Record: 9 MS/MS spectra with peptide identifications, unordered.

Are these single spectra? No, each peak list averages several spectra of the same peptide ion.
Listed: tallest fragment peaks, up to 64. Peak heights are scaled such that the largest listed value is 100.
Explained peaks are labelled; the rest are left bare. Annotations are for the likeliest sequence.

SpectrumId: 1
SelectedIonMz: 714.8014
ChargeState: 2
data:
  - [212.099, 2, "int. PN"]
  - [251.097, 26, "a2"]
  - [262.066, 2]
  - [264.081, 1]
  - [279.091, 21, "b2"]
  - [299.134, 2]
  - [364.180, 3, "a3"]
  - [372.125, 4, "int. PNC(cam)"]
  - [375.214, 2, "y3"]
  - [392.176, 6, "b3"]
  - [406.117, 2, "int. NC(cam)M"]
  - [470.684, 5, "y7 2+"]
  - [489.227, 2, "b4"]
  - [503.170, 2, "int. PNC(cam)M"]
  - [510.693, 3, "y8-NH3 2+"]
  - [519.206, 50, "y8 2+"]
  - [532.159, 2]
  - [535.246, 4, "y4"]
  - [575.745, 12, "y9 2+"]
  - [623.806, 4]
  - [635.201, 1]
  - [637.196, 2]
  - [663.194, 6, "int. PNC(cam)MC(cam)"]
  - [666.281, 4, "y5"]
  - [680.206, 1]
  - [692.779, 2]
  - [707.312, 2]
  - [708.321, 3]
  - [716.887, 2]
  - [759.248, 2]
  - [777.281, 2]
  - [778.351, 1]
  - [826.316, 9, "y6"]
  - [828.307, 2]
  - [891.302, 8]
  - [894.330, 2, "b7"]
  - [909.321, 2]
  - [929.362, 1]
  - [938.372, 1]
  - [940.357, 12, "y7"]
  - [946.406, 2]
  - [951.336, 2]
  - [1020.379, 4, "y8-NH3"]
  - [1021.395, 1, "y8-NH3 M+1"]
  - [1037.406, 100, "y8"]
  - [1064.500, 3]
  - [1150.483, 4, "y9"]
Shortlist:
1. DYIPNC(cam)MC(cam)LDK: high, 99%
Formula: C59H93N15O20S3
Calculated mass: 1427.5883 Da
Explained intensity: 85%

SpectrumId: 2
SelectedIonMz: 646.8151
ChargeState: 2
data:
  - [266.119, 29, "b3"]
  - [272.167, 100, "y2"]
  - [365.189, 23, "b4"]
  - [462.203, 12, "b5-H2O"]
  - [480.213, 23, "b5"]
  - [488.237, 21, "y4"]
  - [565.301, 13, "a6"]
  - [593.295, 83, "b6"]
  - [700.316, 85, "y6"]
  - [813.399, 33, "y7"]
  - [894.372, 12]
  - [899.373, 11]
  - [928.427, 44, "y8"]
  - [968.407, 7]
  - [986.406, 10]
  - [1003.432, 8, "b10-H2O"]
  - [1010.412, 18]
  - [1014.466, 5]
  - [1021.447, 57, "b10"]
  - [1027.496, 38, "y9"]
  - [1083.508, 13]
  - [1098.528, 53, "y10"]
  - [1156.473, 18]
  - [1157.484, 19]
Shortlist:
1. GHAVDLPDTDPR: high, 99%
Formula: C54H85N17O20
Calculated mass: 1291.6157 Da
Explained intensity: 85%

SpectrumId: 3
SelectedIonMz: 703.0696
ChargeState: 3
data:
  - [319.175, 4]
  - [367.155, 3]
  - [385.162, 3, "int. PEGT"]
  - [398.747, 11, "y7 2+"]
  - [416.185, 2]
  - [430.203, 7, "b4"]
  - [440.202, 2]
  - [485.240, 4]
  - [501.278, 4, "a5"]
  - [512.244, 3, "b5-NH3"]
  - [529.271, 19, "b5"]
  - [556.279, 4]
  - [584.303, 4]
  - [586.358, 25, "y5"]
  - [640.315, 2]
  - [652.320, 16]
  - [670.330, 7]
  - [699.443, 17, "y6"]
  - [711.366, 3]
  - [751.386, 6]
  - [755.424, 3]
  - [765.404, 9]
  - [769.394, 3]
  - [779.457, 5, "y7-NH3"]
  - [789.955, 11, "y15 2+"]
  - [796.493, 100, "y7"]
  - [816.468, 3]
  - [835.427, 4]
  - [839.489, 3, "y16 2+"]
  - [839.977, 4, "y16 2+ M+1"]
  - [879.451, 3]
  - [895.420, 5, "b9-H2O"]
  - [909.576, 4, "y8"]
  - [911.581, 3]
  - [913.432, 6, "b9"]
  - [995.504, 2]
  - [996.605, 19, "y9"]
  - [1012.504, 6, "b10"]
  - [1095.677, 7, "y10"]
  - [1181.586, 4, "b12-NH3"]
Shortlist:
1. GMLQVPEGTVVSIPIGLLQR: fairly high, 90%
Formula: C94H163N25O27S
Calculated mass: 2106.1871 Da
Explained intensity: 75%

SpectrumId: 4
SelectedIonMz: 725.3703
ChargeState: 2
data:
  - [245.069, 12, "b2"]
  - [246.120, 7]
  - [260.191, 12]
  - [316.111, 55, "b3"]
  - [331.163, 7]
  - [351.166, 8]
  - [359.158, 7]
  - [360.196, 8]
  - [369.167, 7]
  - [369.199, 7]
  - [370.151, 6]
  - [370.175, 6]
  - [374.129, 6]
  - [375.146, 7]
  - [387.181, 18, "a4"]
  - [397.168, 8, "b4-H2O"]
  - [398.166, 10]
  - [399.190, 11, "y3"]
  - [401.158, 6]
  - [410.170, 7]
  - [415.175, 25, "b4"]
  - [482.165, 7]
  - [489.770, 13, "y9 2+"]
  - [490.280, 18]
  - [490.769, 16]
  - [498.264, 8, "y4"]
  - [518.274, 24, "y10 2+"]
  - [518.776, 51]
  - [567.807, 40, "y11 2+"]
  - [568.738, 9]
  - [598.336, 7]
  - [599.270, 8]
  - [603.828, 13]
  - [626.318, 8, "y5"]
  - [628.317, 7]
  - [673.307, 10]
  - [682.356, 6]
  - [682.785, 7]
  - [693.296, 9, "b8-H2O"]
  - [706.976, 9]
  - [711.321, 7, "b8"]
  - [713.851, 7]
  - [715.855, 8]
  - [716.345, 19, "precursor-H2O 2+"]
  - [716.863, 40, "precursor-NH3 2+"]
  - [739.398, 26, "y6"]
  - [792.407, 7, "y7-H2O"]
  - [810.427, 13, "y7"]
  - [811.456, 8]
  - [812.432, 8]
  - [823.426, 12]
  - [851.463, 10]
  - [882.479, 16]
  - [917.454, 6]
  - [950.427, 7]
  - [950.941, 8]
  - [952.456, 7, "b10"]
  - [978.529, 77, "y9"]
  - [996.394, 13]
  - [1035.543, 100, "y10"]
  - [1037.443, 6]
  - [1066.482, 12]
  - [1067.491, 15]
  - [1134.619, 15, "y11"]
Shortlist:
1. EDAVGPAALQVDHK: high, 99%
Formula: C62H100N18O22
Calculated mass: 1448.7260 Da
Explained intensity: 56%

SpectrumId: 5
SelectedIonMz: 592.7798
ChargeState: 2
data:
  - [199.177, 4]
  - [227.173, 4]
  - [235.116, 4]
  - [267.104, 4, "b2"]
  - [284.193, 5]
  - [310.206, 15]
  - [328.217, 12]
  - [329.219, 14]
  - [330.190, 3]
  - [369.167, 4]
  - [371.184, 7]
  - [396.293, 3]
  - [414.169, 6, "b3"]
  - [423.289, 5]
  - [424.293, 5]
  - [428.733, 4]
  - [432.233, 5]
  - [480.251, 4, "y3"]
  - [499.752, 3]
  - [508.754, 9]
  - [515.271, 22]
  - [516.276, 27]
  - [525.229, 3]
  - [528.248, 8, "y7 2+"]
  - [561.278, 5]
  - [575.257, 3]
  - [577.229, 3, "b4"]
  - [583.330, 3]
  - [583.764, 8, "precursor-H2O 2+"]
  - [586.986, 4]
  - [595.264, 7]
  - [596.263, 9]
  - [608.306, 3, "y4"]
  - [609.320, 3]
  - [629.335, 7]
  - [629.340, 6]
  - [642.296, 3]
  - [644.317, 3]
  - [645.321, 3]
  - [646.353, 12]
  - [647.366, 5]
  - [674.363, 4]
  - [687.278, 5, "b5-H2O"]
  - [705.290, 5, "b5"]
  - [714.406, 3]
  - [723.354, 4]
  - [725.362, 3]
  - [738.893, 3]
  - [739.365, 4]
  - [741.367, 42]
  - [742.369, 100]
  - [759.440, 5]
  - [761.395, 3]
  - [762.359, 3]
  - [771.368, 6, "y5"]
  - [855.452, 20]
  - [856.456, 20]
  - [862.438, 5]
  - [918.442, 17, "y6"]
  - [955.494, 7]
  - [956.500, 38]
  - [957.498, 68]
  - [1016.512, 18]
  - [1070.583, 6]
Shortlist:
1. EHFYQFWK: fairly high, 90%
Formula: C60H73N13O13
Calculated mass: 1183.5451 Da
Explained intensity: 11%

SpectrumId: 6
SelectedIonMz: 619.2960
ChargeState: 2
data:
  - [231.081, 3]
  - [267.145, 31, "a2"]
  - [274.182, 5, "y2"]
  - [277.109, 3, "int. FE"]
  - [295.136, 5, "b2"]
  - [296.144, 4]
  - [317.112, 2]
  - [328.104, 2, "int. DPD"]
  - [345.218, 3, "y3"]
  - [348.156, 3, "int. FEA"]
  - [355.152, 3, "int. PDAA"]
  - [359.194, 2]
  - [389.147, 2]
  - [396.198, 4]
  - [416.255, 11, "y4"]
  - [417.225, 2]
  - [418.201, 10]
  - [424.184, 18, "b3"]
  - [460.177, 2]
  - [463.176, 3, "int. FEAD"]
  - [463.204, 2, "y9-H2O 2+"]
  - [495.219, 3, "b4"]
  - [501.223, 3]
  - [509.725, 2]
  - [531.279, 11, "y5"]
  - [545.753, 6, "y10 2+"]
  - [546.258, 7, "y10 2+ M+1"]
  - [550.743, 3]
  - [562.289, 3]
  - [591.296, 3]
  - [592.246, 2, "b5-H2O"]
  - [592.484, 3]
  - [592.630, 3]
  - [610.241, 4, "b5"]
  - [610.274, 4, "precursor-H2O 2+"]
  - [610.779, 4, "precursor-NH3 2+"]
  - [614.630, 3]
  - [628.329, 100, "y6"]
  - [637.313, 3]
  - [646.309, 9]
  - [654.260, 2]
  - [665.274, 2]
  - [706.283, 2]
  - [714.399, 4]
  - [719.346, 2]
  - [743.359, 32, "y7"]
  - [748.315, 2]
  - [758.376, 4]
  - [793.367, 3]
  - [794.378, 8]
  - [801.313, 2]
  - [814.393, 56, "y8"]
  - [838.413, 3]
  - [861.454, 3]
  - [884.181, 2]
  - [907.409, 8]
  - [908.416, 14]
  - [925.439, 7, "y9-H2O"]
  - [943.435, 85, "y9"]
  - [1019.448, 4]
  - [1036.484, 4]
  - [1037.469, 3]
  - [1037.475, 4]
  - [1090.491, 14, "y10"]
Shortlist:
1. FFEADPDAAVR: high, 99%
Formula: C56H80N14O18
Calculated mass: 1236.5775 Da
Explained intensity: 75%

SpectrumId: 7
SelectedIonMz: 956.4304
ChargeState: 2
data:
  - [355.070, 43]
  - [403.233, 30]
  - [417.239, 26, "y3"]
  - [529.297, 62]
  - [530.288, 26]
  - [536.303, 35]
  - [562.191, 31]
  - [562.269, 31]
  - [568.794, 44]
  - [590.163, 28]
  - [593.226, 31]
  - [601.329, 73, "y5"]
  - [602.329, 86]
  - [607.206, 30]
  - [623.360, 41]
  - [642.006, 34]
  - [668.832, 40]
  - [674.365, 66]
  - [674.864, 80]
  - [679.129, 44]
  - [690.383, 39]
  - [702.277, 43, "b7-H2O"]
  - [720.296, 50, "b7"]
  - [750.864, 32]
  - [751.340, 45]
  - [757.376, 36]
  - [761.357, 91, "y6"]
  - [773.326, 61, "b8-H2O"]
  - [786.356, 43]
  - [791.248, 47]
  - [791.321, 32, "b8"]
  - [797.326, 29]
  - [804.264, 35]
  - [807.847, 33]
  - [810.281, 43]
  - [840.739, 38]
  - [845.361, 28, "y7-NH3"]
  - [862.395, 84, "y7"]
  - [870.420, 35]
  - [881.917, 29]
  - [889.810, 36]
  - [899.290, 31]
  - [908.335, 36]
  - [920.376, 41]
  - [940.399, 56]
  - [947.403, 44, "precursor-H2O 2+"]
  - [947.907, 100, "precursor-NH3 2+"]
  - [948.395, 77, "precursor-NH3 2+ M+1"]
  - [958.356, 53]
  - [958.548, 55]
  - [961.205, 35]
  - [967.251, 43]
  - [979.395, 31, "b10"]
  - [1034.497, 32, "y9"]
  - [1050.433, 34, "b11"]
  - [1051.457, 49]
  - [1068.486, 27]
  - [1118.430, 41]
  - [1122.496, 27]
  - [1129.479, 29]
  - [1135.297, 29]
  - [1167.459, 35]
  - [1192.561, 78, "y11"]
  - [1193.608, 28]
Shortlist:
1. GLSC(cam)SSQASTATC(cam)PSLER: fairly high, 90%
Formula: C74H126N24O31S2
Calculated mass: 1910.8462 Da
Explained intensity: 32%

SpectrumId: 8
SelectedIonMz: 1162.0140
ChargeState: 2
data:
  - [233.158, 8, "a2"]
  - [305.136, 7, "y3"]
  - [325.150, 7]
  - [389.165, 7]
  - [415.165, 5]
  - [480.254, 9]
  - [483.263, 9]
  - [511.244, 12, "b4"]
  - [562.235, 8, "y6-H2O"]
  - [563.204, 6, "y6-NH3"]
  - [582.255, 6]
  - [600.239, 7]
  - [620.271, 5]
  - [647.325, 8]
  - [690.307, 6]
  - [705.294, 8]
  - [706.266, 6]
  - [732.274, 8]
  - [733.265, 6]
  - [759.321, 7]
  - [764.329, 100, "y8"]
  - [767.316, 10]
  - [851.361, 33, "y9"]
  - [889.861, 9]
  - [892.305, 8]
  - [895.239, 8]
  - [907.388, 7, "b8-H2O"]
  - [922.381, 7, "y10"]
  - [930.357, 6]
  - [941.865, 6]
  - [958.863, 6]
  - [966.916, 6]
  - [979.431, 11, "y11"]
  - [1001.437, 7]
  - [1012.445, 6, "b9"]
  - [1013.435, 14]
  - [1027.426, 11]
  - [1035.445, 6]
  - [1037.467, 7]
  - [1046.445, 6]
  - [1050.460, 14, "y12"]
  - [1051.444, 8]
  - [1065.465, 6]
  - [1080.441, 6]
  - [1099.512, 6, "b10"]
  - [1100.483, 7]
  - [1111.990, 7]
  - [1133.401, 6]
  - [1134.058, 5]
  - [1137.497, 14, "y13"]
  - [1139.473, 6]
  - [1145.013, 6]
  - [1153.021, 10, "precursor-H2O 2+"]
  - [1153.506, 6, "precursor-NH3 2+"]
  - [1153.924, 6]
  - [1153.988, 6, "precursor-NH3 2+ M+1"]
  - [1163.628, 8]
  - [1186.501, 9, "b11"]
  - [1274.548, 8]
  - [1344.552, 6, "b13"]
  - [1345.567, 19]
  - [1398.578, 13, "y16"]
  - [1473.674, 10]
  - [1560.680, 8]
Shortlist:
1. FLYSPSTESSSSAGASPSSTSASQ: fairly high, 90%
Formula: C96H147N25O42
Calculated mass: 2322.0135 Da
Explained intensity: 47%

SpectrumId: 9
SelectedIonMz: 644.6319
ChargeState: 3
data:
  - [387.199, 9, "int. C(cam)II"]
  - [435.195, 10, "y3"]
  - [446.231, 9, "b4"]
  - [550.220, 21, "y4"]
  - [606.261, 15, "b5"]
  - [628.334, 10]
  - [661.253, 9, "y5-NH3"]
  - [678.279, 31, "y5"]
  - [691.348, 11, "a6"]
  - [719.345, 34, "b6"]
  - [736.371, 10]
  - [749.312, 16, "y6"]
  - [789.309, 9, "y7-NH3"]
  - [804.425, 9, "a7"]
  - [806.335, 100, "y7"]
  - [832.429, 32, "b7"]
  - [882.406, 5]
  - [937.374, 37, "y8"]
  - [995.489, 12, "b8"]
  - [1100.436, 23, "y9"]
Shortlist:
1. FGLQC(cam)IIYMGAQDMER: high, 99%
Formula: C83H130N22O25S3
Calculated mass: 1930.8740 Da
Explained intensity: 94%

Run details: The specimen is from Zea mays. Fragmentation = CID.